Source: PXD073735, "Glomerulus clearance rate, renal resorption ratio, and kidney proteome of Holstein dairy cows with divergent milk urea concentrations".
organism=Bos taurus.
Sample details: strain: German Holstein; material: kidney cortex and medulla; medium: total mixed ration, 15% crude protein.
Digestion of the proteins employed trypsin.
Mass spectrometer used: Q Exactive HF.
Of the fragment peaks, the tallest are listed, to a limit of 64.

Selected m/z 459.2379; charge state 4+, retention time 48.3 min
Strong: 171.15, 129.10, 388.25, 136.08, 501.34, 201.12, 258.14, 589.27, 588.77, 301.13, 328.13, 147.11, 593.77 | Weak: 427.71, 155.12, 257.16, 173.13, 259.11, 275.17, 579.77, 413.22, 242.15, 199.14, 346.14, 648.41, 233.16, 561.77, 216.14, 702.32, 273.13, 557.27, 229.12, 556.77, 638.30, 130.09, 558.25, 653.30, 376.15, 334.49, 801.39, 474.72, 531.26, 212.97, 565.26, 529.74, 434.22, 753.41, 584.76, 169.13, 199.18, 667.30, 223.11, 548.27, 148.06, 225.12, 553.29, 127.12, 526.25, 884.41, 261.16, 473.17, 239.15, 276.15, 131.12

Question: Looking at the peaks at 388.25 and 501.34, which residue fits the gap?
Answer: The match is leucine or isoleucine (L/I): gap 113.09, residue mass 113.08.

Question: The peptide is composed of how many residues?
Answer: Residues: 17.

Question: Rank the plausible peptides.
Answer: HYGDKPVGM(+15.99)GGAFIIQK - near certain

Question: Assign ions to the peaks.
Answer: 129.10 y1-H2O, 130.09 y1-NH3, 136.08 Y immonium, 147.11 y1, 257.16 y2-H2O, 258.14 y2-NH3, 273.13 a2, 275.17 y2, 301.13 b2, 334.49 b9^3+, 388.25 y3, 427.71 b8^2+, 473.17 b4, 501.34 y4, 529.74 b10^2+, 558.25 b11^2+, 584.76 b12-H2O^2+, 593.77 b12^2+, 648.41 y5, 667.30 b13^2+
Probably mixed in: VVDLM(+15.99)VHMASKE, charge 3, m/z 458.90; its peaks: 148.06 y1, 199.14 b2, 276.15 y2, 434.22 y4, 565.26 y5, 702.32 y6, 801.39 y7